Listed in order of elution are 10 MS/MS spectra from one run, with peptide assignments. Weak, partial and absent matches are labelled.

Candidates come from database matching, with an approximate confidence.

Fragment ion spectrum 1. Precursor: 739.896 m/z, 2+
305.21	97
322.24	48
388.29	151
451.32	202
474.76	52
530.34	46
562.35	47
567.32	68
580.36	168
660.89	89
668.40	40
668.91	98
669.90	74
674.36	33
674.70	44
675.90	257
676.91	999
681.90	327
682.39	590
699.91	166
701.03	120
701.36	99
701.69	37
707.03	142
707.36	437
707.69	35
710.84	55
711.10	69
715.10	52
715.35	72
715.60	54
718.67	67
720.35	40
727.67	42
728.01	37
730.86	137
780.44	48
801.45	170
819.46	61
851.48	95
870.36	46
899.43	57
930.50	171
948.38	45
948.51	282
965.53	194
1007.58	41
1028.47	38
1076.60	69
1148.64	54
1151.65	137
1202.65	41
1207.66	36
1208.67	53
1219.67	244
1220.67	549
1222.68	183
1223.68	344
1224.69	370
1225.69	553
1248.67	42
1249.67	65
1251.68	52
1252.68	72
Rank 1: [TMTpro]-S[Phospho]RAAEEK[TMTpro] (confidence 0.90)
Share of listed intensity explained: 13%; From protein: MAP7 domain-containing protein 1 (Map7d1, A2AJI0)
Ion assignments: 451.32 [y1] | 930.50 [b6-H3PO4] | 801.45 [b5-H3PO4] | 580.36 [y2] | 305.21 [intact tag] | 851.48 [y5] | 899.43 [b5] | 780.44 [y4] | 562.35 [y2-H2O] | 530.34 [b2-H3PO4] | 1007.58 [y6] | 1028.47 [b6]

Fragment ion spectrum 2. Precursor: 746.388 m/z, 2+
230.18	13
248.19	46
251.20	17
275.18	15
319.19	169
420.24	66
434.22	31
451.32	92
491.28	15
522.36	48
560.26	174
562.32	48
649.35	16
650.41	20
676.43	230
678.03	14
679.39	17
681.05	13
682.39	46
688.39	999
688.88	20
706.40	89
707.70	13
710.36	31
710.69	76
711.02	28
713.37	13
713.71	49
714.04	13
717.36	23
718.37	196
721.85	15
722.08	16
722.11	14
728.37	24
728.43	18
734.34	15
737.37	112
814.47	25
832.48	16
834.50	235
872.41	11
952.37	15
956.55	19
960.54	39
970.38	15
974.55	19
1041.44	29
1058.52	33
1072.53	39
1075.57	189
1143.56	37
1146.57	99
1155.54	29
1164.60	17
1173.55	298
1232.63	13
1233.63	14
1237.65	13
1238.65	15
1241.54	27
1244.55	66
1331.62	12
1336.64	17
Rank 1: [TMTpro]-DAASS[Phospho]PQK[TMTpro] (confidence 0.98)
Share of listed intensity explained: 18%; From protein: RNA polymerase II elongation factor ELL2 (Ell2, Q3UKU1)
Ion assignments: 676.43 [y3] | 718.37 [b5-H3PO4] | 451.32 [y1] | 420.24 [b1] | 562.32 [b3] | 1072.53 [y7] | 974.55 [y7-H3PO4] | 649.35 [b4] | 832.48 [y5-H3PO4] | 491.28 [b2]

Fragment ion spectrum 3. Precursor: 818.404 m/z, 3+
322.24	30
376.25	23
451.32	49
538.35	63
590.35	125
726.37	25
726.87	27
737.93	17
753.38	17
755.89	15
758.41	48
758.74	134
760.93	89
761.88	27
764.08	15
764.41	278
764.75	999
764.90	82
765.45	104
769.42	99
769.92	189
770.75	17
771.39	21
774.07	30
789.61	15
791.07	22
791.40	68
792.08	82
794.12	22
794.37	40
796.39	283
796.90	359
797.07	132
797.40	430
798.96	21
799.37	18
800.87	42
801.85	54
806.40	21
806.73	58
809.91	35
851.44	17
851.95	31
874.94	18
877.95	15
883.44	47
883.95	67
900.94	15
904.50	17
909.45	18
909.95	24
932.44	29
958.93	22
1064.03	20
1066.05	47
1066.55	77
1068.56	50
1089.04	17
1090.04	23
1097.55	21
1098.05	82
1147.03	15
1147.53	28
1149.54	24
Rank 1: [TMTpro]-AVDTNRASM[Oxidation]GQAS[Phospho]PESK[TMTpro] (confidence 0.90)
Share of listed intensity explained: 35%; From protein: Plexin domain-containing protein 2 (Plxdc2, Q9DC11)
Ion assignments: 797.40 [b13-H3PO4 2+ 13C2] | 796.90 [b13-H3PO4 2+ 13C] | 796.39 [b13-H3PO4 2+] | 797.07 [prec-CH4SO 3+] | 590.35 [b3] | 883.95 [y14-H3PO4 2+ 13C] | 538.35 [y2] | 451.32 [y1] | 883.44 [y14-H3PO4 2+] | 932.44 [y14 2+] | 761.88 [b12 2+] | 726.87 [b11 2+ 13C] | 726.37 [b11 2+] | 909.95 [b15-H3PO4 2+ 13C] | 376.25 [b1] | 909.45 [b15-H3PO4 2+] | 904.50 [y6-H3PO4]

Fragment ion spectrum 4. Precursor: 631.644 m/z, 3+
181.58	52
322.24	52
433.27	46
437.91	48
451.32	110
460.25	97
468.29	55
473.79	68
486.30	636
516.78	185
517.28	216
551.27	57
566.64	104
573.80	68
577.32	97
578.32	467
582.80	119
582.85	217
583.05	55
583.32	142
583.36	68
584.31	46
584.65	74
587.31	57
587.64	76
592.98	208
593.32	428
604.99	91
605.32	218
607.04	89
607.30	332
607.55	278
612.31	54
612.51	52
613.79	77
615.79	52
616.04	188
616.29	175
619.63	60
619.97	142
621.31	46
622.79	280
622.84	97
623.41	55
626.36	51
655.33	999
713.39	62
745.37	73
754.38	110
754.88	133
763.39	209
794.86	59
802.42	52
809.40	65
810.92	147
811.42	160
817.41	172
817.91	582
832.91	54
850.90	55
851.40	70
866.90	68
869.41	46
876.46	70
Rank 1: [TMTpro]-QQSDRYSAS[Phospho]PTLR (confidence 0.98)
Share of listed intensity explained: 37%; From protein: Proliferation marker protein Ki-67 (Mki67, E9PVX6)
Ion assignments: 655.33 [b9-H3PO4 2+] | 486.30 [y4] | 517.28 [y9-H3PO4 2+ 13C] | 763.39 [b4] | 516.78 [y9-H3PO4 2+] | 811.42 [b12-H3PO4 2+ 13C] | 810.92 [b12-H3PO4 2+] | 754.88 [b11-H3PO4 2+ 13C] | 754.38 [b11-H3PO4 2+] | 460.25 [b5 2+] | 745.37 [b4-H2O] | 851.40 [b12-NH3 2+] | 876.46 [y8-H3PO4] | 713.39 [y7-H3PO4] | 794.86 [b11-NH3 2+] | 468.29 [y4-H2O] | 850.90 [b12-H2O 2+] | 612.31 [b8-NH3 2+] | 626.36 [y6-H3PO4] | 433.27 [b1]

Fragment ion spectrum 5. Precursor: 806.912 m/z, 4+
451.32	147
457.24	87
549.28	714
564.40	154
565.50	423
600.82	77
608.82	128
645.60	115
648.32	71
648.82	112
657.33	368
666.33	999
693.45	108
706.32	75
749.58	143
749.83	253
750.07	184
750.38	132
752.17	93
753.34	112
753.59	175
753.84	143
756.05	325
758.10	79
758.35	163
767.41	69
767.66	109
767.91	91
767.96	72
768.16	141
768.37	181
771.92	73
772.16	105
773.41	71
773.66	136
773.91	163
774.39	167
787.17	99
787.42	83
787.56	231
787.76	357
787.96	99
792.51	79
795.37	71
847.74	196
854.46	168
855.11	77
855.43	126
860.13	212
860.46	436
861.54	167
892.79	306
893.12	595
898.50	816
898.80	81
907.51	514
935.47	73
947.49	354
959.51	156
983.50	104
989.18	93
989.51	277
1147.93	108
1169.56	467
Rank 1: [TMTpro]-EDSRPGNRDPQPAAQARDS[Phospho]VELK[TMTpro] (confidence 0.55) / [TMTpro]-EDS[Phospho]RPGNRDPQPAAQARDSVELK[TMTpro] (confidence 0.35)
Same sequence; the site is what is uncertain.
From protein: Solute carrier family 38 member 10 (Slc38a10, Q5I012)
Ion assignments for the leading candidate: 666.33 [b9 2+] | 898.50 [y14-H3PO4 2+] | 549.28 [b2] | 893.12 [y21 3+ 13C] | 657.33 [b9-H2O 2+] | 947.49 [y14 2+] | 756.05 [b18 3+] | 892.79 [y21 3+] | 861.54 [y5-H3PO4] | 959.51 [y5] | 564.40 [y2] | 451.32 [y1] | 608.82 [b8 2+] | 693.45 [y3] | 792.51 [y4]

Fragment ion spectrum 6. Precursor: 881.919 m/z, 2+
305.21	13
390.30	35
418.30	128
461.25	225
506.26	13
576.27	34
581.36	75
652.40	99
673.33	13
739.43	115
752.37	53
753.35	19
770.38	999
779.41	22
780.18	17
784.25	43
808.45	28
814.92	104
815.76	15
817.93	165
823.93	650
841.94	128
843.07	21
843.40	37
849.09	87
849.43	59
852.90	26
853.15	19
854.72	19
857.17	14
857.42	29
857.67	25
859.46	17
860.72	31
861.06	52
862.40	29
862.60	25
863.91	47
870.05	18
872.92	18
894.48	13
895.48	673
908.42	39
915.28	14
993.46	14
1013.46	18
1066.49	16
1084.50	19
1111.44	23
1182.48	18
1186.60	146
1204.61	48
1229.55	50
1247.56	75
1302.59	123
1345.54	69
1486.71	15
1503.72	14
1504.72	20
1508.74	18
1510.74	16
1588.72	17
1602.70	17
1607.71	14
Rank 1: [TMTpro]-IYASSS[Phospho]PPDTGQR (confidence 0.65) / [TMTpro]-IYASS[Phospho]SPPDTGQR (confidence 0.35)
Same sequence; the site is what is uncertain.
From protein: 5'-AMP-activated protein kinase subunit gamma-2 (Prkag2, Q91WG5)
Ion assignments for the leading candidate: 770.38 [y7] | 895.48 [b6-H3PO4] | 461.25 [y4] | 418.30 [b1] | 1302.59 [b9] | 739.43 [b4] | 652.40 [b3] | 581.36 [b2] | 1247.56 [y12-H3PO4] | 1345.54 [y12] | 752.37 [y7-H2O] | 1204.61 [b9-H3PO4] | 390.30 [a1] | 576.27 [y5] | 808.45 [b5-H2O] | 1111.44 [y10] | 1084.50 [y11-H3PO4] | 753.35 [y7-NH3] | 1182.48 [y11] | 872.92 [prec-H2O 2+] | 1013.46 [y10-H3PO4] | 1588.72 [b12] | 993.46 [b6] | 305.21 [intact tag] | 673.33 [y6]

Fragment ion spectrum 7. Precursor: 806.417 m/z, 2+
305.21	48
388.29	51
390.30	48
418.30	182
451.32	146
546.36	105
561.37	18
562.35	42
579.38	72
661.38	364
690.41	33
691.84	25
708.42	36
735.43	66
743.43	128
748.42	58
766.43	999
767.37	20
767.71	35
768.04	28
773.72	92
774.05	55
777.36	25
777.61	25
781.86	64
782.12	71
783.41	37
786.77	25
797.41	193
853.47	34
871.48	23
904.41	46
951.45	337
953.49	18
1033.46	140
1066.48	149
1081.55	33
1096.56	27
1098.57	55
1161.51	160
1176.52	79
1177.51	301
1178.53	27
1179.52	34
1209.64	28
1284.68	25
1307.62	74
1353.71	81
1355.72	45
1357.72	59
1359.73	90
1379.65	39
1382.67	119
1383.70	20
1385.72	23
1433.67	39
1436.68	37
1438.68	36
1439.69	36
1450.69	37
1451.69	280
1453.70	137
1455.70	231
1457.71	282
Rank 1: [TMTpro]-LQDY[Phospho]EQK[TMTpro] (confidence 0.99)
Share of listed intensity explained: 40%; From protein: Ezrin (Ezr, P26040)
Ion assignments: 661.38 [b3] | 951.45 [y4] | 1177.51 [y6-NH3] | 797.41 [prec-H2O 2+] | 418.30 [b1] | 1161.51 [b6] | 1066.48 [y5] | 451.32 [y1] | 1033.46 [b5] | 546.36 [b2] | 1176.52 [y6-H2O] | 579.38 [y2] | 305.21 [intact tag] | 390.30 [a1] | 904.41 [b4] | 562.35 [y2-NH3] | 708.42 [y3] | 690.41 [y3-H2O] | 561.37 [y2-H2O]

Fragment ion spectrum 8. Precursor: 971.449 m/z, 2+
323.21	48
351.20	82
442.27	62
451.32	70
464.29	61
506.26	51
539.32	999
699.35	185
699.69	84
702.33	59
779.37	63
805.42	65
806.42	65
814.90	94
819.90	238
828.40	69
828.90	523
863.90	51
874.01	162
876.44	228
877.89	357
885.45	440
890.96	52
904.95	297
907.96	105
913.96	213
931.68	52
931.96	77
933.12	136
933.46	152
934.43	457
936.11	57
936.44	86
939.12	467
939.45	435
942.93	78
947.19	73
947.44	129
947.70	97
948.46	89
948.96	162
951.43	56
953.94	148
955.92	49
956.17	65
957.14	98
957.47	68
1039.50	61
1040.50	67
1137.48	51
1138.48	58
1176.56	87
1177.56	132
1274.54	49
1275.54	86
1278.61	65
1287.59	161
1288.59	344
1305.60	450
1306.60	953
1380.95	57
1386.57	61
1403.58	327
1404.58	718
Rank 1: [TMTpro]-QFS[Phospho]TSSDHEPPGVLG (confidence 0.40) / [TMTpro]-QFST[Phospho]SSDHEPPGVLG (confidence 0.20) / [TMTpro]-QFSTS[Phospho]SDHEPPGVLG (confidence 0.20) / [TMTpro]-QFSTSS[Phospho]DHEPPGVLG (confidence 0.10)
Same sequence; the site is what is uncertain.
From protein: TBC1 domain family member 9B (Tbc1d9b, Q5SVR0)
Ion assignments for the leading candidate: 539.32 [y6] | 1305.60 [b9-H3PO4] | 1403.58 [b9] | 1176.56 [b8-H3PO4] | 351.20 [internal PPGV] | 828.40 [b13-H3PO4 2+] | 1040.50 [b7-H3PO4 13C] | 806.42 [y8 13C] | 805.42 [y8] | 442.27 [y5] | 1039.50 [b7-H3PO4] | 464.29 [internal PPGVL] | 1138.48 [b7 13C] | 1137.48 [b7] | 1274.54 [b8]

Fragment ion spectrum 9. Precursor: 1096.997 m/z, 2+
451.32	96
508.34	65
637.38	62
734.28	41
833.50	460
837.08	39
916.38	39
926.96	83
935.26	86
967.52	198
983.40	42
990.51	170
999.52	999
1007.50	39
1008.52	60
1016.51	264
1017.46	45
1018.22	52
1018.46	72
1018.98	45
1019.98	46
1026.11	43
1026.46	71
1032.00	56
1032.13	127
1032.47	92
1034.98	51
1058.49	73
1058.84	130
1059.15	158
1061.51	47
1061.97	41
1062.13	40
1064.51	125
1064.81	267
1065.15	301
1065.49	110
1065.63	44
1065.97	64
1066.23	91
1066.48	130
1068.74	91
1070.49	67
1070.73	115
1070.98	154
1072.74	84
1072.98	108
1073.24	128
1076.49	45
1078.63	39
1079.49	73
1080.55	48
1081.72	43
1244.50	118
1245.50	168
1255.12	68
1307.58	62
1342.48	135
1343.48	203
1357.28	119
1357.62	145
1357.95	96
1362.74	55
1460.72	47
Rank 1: [TMTpro]-S[Phospho]M[Oxidation]DS[Phospho]LC[Carbamidomethyl]SVPVEGK[TMTpro] (confidence 0.65) / [TMTpro]-S[Phospho]M[Oxidation]DSLC[Carbamidomethyl]S[Phospho]VPVEGK[TMTpro] (confidence 0.20)
Same sequence; the site is what is uncertain.
From protein: Rho GTPase-activating protein 31 (Arhgap31, A6X8Z5)
Ion assignments for the leading candidate: 833.50 [y5] | 1343.48 [b8-H2O 13C] | 1342.48 [b8-H2O] | 451.32 [y1] | 508.34 [y2] | 637.38 [y3] | 734.28 [b3] | 916.38 [b5-H3PO4]

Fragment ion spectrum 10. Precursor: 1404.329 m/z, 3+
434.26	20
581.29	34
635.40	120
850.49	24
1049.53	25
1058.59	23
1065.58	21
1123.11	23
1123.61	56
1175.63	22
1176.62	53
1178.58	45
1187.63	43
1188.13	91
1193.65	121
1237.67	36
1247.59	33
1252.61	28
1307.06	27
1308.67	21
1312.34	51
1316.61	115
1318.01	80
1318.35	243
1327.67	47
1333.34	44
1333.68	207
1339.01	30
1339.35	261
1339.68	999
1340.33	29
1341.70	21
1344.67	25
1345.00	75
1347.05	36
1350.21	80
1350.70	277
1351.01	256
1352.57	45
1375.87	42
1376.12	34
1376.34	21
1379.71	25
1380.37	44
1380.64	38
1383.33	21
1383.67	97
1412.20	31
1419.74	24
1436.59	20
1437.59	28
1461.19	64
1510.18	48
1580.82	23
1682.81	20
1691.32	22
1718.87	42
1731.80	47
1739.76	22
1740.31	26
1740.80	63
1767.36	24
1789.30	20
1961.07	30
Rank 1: [TMTpro]-EM[Oxidation]PGSNIES[Phospho]S[Phospho]PEVEERPAVLSALDQSQSQPSK[TMTpro] (confidence 0.90)
Share of listed intensity explained: 19%; From protein: Serine/arginine repetitive matrix protein 2 (Srrm2, Q8BTI8)
Ion assignments: 1193.65 [y8] | 635.40 [y3] | 1188.13 [y19 2+ 13C] | 1350.21 [y22 2+] | 1123.61 [y18 2+ 13C] | 1176.62 [y8-NH3] | 1178.58 [b8] | 1187.63 [y19 2+] | 581.29 [b2] | 1247.59 [b9-H3PO4] | 1049.53 [b7] | 850.49 [y5] | 1058.59 [y17 2+] | 1123.11 [y18 2+] | 1175.63 [y8-H2O] | 1739.76 [b13-H3PO4] | 1308.67 [y9] | 1065.58 [y7] | 1341.70 [y22-NH3 2+] | 434.26 [b1]

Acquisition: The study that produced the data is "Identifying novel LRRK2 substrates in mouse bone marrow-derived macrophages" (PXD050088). Species: Mus musculus. Sample details: material: bone marrow-derived macrophages. Digestion was done with trypsin. Note that the data were acquired on Orbitrap Eclipse with CID fragmentation.